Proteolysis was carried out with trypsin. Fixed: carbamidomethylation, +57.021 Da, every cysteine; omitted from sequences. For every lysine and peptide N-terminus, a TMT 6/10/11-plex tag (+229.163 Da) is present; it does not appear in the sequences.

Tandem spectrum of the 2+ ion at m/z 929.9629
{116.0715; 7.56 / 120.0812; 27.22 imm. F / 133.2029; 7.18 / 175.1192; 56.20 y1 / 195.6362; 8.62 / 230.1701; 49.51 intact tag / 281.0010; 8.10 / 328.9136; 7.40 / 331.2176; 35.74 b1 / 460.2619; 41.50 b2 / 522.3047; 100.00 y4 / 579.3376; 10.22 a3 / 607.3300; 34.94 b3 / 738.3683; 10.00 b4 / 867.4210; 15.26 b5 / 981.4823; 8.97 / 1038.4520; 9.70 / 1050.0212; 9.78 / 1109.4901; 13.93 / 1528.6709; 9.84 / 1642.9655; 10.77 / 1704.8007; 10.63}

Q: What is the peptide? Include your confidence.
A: TEFMENGALDSFLR (confident)

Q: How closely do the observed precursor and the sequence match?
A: m/z (calc) = 929.9640; error = -1.2 ppm.

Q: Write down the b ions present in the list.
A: b1, b2, b3, b4 and b5.